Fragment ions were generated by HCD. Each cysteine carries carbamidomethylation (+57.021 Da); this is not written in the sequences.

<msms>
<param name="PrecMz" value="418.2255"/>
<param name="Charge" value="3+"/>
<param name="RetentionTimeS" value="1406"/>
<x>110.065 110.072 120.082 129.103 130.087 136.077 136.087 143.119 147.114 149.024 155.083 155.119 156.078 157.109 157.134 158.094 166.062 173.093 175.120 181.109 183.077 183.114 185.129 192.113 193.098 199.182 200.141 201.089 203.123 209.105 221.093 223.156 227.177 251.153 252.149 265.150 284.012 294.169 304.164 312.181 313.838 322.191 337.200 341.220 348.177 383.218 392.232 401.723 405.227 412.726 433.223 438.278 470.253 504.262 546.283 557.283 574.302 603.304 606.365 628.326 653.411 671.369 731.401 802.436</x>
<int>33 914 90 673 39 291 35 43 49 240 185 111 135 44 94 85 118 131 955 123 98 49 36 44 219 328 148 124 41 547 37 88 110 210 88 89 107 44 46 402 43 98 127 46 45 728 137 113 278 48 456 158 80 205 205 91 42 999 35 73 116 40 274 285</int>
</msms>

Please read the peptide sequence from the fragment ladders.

The precursor ion at m/z 418.2255 carries charge 3+, so its neutral mass is 1251.655 Da.

With water plus a proton (19.018) as the starting point, the y ladder from the C-terminus reads:
y1 175.120: +156.102 = R
y2 312.181: +137.061 = H
y3 383.218: +71.037 = A
y4 546.283: +163.065 = Y
y5 603.304: +57.021 = G
y6 731.401: +128.097 = K
y7 802.436: +71.035 = A
Subtract the last y ion from the whole peptide (MH+): 450.23 = a gap (residues unknown)

That gives [gap 450.23]AKGYAHR; these steps do not settle the rest.

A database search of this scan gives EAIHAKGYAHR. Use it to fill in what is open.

450.23: EAIH, 450.223 by calculation
The peptide's calculated mass is 1251.647 Da.

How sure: 99%
Explained peaks: 110.072: immonium H, 136.077: immonium Y, 157.109: y1-H2O, 157.134: int. AI-CO, 158.094: y1-NH3, 173.093: a2, 175.120: y1, 181.109: int. HA-CO, 183.077: b2-H2O, 185.129: int. AI, 192.113: y3^2, 193.098: int. GY-CO, 200.141: int. AK, 201.089: b2, 209.105: int. HA, 221.093: int. GY, 223.156: int. IH-CO, 251.153: int. IH, 294.169: y2-H2O, 312.181: y2, 313.838: y8^3, 322.191: int. AIH, 337.200: int. HAK, 383.218: y3, 401.723: y7^2, 433.223: b4-H2O, 470.253: y8^2, 504.262: b5-H2O, 546.283: y4, 603.304: y5, 731.401: y6, 802.436: y7